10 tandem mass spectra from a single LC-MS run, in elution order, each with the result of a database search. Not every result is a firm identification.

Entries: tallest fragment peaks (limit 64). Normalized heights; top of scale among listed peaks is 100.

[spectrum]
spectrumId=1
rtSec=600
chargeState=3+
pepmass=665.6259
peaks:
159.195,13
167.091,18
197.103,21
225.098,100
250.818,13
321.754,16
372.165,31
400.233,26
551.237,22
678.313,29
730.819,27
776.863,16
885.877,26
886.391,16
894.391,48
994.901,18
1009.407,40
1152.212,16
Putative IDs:
  SHFYHEGKDSEYDQPR, probability 90%
Explained intensity: 75%; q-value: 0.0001; Species: Aspergillus brasiliensis; Neutral mass: 1993.856 Da
Annotated peaks:
400.233 y3+
678.313 y5+
894.391 y7+
1009.407 y8+
730.819 y12++
885.877 y14++
225.098 b2+
372.165 b3+
551.237 b9++
197.103 a2+

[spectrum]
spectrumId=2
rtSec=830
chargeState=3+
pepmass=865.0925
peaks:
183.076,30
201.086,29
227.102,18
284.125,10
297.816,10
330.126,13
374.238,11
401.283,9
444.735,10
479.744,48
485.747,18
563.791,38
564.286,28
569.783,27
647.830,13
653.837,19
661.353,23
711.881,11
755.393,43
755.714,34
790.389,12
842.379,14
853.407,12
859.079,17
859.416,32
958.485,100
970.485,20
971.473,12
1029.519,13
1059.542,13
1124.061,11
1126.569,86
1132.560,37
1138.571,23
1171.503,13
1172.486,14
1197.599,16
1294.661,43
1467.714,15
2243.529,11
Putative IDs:
  EAEPETKQEEKPAPAPAEGTEAGVK, probability 90%
Explained intensity: 66%; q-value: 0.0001; Species: Aspergillus brasiliensis; Neutral mass: 2592.256 Da
Annotated peaks:
374.238 y4+
661.353 y7+
790.389 y8+
958.485 y10+
479.744 y10++
1029.519 y11+
1126.569 y12+
563.791 y12++
1197.599 y13+
1294.661 y14+
647.830 y14++
711.881 y15++
1132.560 y22++
201.086 b2+
330.126 b3+
1171.503 b10+
1467.714 b13+
1124.061 y22-NH3++
183.076 b2-H2O+
859.079 prec-H2O+++
859.416 prec-NH3+++
227.102 internal EP

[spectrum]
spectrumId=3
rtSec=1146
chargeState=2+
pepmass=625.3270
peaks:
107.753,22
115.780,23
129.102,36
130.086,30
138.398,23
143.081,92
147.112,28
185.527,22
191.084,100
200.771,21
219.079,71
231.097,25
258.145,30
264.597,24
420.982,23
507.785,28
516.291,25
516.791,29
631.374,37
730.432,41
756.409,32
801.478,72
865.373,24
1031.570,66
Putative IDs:
  SMTEAVNKIEK, probability 99%
Explained intensity: 64%; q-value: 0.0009; Species: Aspergillus brasiliensis; Neutral mass: 1248.639 Da
Annotated peaks:
147.112 y1+
631.374 y5+
730.432 y6+
801.478 y7+
1031.570 y9+
516.291 y9++
219.079 b2+
129.102 y1-H2O+
130.086 y1-NH3+
258.145 y2-H2O+
191.084 a2+
231.097 internal TE
516.791 y9++ isotope

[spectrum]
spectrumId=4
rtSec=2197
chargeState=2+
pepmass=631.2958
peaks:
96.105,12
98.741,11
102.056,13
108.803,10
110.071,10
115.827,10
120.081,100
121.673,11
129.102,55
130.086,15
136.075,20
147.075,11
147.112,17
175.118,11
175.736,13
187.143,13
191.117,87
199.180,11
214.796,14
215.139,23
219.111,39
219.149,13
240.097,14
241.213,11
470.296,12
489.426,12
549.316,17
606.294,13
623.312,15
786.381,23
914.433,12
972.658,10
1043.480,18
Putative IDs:
  AFEQYNNFTK, probability 99%
Explained intensity: 63%; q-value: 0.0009; Species: Aspergillus brasiliensis; Neutral mass: 1260.577 Da
Annotated peaks:
147.112 y1+
623.312 y5+
786.381 y6+
914.433 y7+
1043.480 y8+
219.111 b2+
129.102 y1-H2O+
130.086 y1-NH3+
606.294 y5-NH3+
191.117 a2+
102.056 imm. E
120.081 imm. F
136.075 imm. Y

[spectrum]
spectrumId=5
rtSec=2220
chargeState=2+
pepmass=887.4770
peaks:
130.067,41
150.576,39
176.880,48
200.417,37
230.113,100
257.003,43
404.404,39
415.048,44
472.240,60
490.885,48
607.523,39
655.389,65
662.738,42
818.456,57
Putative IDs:
  TQLEVQEKYPQLAAR, probability 90%
Explained intensity: 40%; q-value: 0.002; Species: Aspergillus brasiliensis; Neutral mass: 1772.939 Da
Annotated peaks:
655.389 y6+
818.456 y7+
230.113 b2+
472.240 b4+

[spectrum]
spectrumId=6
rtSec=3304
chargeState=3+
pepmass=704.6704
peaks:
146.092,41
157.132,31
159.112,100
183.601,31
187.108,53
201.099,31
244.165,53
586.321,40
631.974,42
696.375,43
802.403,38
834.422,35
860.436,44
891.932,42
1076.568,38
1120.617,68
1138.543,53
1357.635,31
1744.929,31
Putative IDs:
  GGSQDEM[+15.9949]TTLTEFLGREPK, probability 90%
Explained intensity: 36%; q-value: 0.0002; Species: Aspergillus brasiliensis; Neutral mass: 2110.989 Da
Annotated peaks:
244.165 y2+
187.108 y3++
586.321 y5+
1076.568 y9+
696.375 y12++
834.422 y14++
891.932 y15++

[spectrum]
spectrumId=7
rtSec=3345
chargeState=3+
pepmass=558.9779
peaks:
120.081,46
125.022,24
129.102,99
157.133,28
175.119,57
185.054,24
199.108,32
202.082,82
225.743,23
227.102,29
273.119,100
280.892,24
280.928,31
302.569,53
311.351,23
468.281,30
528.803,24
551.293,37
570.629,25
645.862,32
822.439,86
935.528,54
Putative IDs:
  SNALPEKISALVNYR, probability 90%
Explained intensity: 55%; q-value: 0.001; Species: Aspergillus brasiliensis; Neutral mass: 1673.912 Da
Annotated peaks:
175.119 y1+
551.293 y4+
822.439 y7+
935.528 y8+
202.082 b2+
273.119 b3+
185.054 b2-NH3+
199.108 internal PE-CO
227.102 internal PE
468.281 internal LPEK

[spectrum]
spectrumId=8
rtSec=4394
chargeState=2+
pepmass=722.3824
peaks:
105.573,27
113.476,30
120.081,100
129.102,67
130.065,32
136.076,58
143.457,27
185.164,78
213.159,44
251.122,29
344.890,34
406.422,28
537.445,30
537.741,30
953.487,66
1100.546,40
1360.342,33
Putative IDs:
  LVMFLTDNYSIK, probability 90%
Explained intensity: 60%; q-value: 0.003; Species: Aspergillus brasiliensis; Neutral mass: 1442.750 Da
Annotated peaks:
953.487 y8+
1100.546 y9+
213.159 b2+
129.102 y1-H2O+
185.164 a2+
120.081 imm. F
136.076 imm. Y

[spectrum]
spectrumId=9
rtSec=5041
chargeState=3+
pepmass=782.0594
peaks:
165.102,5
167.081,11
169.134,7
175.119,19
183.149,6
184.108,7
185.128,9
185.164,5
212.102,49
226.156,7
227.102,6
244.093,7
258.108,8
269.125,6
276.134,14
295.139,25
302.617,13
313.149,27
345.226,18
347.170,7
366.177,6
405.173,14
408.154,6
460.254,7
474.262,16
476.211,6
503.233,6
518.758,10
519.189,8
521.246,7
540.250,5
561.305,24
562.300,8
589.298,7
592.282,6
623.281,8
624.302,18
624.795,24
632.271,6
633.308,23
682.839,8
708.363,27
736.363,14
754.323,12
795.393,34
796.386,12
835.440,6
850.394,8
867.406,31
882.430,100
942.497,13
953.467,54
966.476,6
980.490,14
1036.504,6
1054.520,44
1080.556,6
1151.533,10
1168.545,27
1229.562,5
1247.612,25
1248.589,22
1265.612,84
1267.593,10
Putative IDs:
  LAFQEFMIVPNTASSFSEGLR, probability 99%
Explained intensity: 82%; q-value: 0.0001; Species: Aspergillus brasiliensis; Neutral mass: 2343.156 Da
Annotated peaks:
175.119 y1+
345.226 y3+
474.262 y4+
561.305 y5+
708.363 y6+
795.393 y7+
882.430 y8+
953.467 y9+
1054.520 y10+
1168.545 y11+
1265.612 y12+
633.308 y12++
682.839 y13++
185.128 b2+
460.254 b4+
589.298 b5+
736.363 b6+
867.406 b7+
980.490 b8+
1036.504 y10-H2O+
518.758 y10-H2O++
1151.533 y11-NH3+
1247.612 y12-H2O+
1248.589 y12-NH3+
624.302 y12-H2O++
624.795 y12-NH3++
796.386 y15-NH3++
850.394 b7-NH3+
184.108 internal PN-CO
212.102 internal PN
258.108 internal QE
276.134 internal FQ
295.139 internal PNT-H2O
313.149 internal PNT
347.170 internal AFQ
405.173 internal FQE
408.154 internal EFM
476.211 internal AFQE

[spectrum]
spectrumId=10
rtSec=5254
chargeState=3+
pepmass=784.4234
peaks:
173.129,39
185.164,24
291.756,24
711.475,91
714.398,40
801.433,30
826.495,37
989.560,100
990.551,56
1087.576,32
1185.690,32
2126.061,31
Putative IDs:
  IVDSAFTVAFDPVYDPLLAAVK, probability 60%
Neutral mass: 2350.248 Da
Annotated peaks:
711.475 y7+
826.495 y8+
989.560 y9+
1185.690 y11+
185.164 a2+

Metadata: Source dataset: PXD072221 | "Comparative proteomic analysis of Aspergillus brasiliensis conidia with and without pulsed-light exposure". The material is from Aspergillus brasiliensis CBS 101740. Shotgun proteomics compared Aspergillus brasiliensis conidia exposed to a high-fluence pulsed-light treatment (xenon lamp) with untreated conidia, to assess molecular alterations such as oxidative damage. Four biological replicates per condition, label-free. Sample conditions: strain: CBS 101740; material: conidia; treatment: untreated control; dose: 0 J/cm2. Protein cleavage by trypsin. Data were collected on Q Exactive HF.